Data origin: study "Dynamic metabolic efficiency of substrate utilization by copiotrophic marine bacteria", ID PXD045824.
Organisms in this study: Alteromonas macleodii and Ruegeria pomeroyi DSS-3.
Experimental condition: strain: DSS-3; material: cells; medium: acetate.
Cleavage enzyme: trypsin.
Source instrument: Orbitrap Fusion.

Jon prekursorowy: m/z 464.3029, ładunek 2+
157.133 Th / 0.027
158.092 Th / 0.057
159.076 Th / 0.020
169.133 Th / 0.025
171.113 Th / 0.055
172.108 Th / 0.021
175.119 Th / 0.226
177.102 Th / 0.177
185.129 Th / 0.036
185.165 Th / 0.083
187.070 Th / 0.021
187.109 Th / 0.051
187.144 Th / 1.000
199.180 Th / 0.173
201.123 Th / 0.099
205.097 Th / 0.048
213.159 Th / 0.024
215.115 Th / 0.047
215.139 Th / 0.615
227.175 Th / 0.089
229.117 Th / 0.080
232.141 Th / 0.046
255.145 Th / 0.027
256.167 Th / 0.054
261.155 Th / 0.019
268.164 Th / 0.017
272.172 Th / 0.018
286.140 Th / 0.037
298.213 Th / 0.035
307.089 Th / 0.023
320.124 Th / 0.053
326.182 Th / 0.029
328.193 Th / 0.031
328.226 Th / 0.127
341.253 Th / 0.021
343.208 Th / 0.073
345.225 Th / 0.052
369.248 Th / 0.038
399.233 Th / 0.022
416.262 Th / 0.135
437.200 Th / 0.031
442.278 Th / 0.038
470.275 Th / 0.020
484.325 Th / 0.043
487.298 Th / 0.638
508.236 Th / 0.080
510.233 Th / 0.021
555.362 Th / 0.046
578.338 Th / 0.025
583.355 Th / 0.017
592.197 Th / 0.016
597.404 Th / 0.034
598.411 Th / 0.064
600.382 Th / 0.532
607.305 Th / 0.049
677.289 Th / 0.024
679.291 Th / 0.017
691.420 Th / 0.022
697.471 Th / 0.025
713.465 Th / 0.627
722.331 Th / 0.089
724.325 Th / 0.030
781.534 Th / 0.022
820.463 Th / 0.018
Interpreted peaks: internal-IA-CO 157.13; y1-NH3 158.09; internal-LG 171.11; y1 175.12; internal-IA 185.13; a2 187.14; internal-LL-CO 199.18; y2-NH3 215.12; b2 215.14; internal-LL 227.18; y2 232.14; internal-IAA 256.17; internal-LIA 298.21; b3 328.23; y3 345.23; internal-LIAA 369.25; y4-NH3 399.23; y4 416.26; y5-NH3 470.28; y5 487.30; y6-NH3 583.36; y6 600.38; y7 713.47
Peptide: TLLIAALGR - high
Modifications: none; Chemical formula: C42H78N12O11; Theoretical neutral mass: 926.5913 Da; Protein match: C4-dicarboxylate transport transcriptional regulatory protein (SPO2629, Q5LQ67); Stretches of unproven order: T1-L2